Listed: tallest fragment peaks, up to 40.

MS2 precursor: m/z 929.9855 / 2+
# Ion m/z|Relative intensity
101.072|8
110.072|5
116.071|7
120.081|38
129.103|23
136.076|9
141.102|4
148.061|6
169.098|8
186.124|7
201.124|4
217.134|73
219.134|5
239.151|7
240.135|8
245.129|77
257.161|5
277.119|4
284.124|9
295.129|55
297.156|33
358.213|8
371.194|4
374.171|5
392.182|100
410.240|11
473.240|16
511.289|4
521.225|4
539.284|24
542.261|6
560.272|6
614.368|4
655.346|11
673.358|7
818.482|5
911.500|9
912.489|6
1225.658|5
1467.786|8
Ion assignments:
m/z 101.07: Q immonium
m/z 120.08: F immonium
m/z 141.10: internal PA-28
m/z 148.06: y1
m/z 169.10: internal PA
m/z 201.12: internal SI
m/z 217.13: internal PF-28
m/z 239.15: b2-18
m/z 240.14: b2-17
m/z 245.13: internal PF
m/z 257.16: b2
m/z 277.12: y2-18
m/z 295.13: y2
m/z 297.16: internal PAQ
m/z 358.21: internal PFI
m/z 371.19: internal QLE
m/z 374.17: y3-18
m/z 392.18: y3
m/z 410.24: internal IPAQ
m/z 473.24: internal PFID
m/z 521.23: y4
m/z 539.28: internal PAQLE
m/z 560.27: internal PFIDS
m/z 614.37: b5
m/z 673.36: internal PFIDSI
m/z 911.50: b8-18
m/z 912.49: b8-17
m/z 1225.66: b11
m/z 1467.79: b13
Plausible peptides:
- KQPFIDSIPAQLEPFE, fairly high, 90%
Modifications: none
Calculated mass: 1857.9513 Da
Precursor mass error: +2.8 ppm
Share of listed intensity explained: 86%
Backbone bonds with an ion: 7 of 15
Precursor neutral mass: 1857.956 Da
Residues whose order the peaks leave open: K1-Q2, P3-I5, D6-Q11

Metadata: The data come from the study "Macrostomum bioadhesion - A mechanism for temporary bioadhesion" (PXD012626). Species of origin: Macrostomum lignano. Conditions of this sample: strain: DV1; material: tail tissue; extract: deglycosylated. Proteolytic enzyme: Lys-N. How were the spectra acquired? On Q Exactive, using HCD.